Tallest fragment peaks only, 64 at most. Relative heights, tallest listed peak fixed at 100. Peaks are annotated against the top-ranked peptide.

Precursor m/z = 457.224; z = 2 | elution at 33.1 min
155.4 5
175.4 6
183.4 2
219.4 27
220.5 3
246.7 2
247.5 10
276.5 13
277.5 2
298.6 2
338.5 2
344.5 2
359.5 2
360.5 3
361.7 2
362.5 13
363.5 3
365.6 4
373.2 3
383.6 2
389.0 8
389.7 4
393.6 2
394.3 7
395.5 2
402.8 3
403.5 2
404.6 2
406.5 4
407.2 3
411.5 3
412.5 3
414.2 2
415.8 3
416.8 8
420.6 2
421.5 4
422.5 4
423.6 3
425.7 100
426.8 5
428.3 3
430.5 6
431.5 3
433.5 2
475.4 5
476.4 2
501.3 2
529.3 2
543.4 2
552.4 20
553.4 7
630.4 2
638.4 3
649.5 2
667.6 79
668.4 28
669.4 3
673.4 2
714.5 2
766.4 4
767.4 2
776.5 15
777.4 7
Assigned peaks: 175.4 -> y1, 219.4 -> a2, 247.5 -> b2, 276.5 -> y2, 362.5 -> b3, 363.5 -> b3 isotope, 421.5 -> y3-H2O, 475.4 -> b4, 476.4 -> b4 isotope, 552.4 -> y4, 553.4 -> y4 isotope, 638.4 -> b5, 667.6 -> y5, 668.4 -> y5 isotope
Top hit: M[Oxidation]VDLYTR
Est. probability: 0.99
Next best: nothing close
Molecular formula: C39H64N10O13S
Monoisotopic mass: 912.4375 Da
Share of listed intensity explained: 45%
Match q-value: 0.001
Protein match: DUF2059 domain-containing protein (PP_1756, Q88M19)
Residues: 96-102
Species: Pseudomonas putida

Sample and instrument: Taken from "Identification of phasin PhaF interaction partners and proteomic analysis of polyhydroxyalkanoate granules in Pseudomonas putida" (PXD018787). Sample species: Pseudomonas putida KT2440. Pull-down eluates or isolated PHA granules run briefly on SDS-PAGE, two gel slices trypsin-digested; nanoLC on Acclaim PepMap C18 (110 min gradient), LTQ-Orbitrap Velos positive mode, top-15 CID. Experimental condition: strain: KT2440; material: PHA granules; medium: M63 nitrogen-limited minimal medium with 15 mM sodium octanoate; time: 24 hours; extract: sucrose gradient granule isolation. Digestion: trypsin. Instrument: LTQ Orbitrap Velos, CID. Fragment m/z values are accurate only to about 0.5.